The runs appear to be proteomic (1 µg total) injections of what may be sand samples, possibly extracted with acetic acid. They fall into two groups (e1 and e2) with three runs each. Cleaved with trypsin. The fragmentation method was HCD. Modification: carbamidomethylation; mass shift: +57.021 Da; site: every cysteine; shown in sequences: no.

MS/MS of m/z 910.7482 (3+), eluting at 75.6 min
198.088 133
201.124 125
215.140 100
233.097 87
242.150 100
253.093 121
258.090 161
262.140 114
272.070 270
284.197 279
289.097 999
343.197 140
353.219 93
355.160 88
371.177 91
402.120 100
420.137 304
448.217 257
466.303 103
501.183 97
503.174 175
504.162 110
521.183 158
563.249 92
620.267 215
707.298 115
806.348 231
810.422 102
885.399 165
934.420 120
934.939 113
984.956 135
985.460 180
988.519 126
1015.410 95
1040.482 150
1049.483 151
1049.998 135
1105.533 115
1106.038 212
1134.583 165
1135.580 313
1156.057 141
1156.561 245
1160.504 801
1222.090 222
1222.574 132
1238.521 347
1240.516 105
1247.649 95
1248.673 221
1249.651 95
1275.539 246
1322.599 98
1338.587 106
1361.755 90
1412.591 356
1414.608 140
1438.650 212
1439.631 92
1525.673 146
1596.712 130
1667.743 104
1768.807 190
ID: CQMTLQTVTAALHDPEQWGDWDK (99%)
Formula: C118H176N32O39S2
Mass error: +0.5 ppm
Intensity explained: 60%
Backbone bonds with an ion: 16 of 22
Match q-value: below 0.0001
Residues the ladder does not order: C1-Q2, L5-Q6, T7-V8, P15-Q17, D22-K23
Ions assigned: [(201.124, "int. TV"), (215.140, "int. TL"), (233.097, "int. MT"), (242.150, "int. LQ"), (253.093, "int. HD"), (262.140, "y2"), (272.070, "b2-NH3"), (289.097, "b2"), (343.197, "int. TLQ"), (355.160, "int. PEQ"), (420.137, "b3"), (448.217, "y3"), (503.174, "b4-H2O"), (504.162, "b4-NH3"), (521.183, "b4"), (563.249, "y4"), (620.267, "y5"), (806.348, "y6"), (984.956, "y17^2+"), (985.460, "y17^2+ isotope"), (1040.482, "y18-NH3^2+"), (1105.533, "y19^2+"), (1106.038, "y19^2+ isotope"), (1156.057, "y20^2+"), (1156.561, "y20^2+ isotope"), (1160.504, "y9"), (1275.539, "y10"), (1412.591, "y11"), (1525.673, "y12"), (1596.712, "y13"), (1667.743, "y14"), (1768.807, "y15")]